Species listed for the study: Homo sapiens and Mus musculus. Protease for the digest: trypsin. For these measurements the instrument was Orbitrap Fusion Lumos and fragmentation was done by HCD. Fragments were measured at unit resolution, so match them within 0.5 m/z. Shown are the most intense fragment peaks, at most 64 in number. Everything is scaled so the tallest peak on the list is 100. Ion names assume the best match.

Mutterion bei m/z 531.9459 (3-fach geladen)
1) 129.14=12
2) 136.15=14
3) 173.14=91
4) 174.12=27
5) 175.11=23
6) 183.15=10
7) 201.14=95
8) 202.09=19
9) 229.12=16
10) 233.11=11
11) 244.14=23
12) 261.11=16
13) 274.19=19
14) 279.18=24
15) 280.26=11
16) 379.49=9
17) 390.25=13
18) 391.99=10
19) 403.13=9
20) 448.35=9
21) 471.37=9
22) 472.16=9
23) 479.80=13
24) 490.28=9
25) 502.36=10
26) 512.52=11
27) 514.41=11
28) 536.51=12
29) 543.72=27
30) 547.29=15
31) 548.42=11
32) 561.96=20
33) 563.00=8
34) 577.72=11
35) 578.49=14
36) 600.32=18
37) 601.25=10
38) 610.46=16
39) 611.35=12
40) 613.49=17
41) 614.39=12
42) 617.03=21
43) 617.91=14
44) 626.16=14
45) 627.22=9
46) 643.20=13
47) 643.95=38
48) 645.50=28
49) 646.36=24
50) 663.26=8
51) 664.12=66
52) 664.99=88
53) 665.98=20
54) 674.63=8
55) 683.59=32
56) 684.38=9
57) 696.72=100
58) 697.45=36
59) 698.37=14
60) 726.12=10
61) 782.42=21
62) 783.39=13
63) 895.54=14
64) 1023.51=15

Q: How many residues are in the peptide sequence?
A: 13 residues.

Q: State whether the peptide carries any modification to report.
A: None to report.

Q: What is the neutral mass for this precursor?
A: Multiplying (m/z − 1.00728) by 3 gives a neutral mass of 1592.816 Da.

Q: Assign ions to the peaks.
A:
175.11 y1
274.19 y2
403.13 y3
645.50 y5
782.42 y6
391.99 y6²⁺
895.54 y7
448.35 y7²⁺
1023.51 y8
512.52 y8²⁺
561.96 y9²⁺
626.16 y10²⁺
683.59 y11²⁺
229.12 b2
201.14 a2
783.39 y6 M+1

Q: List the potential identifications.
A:
  DLDQVQLHLEEVR (0.99)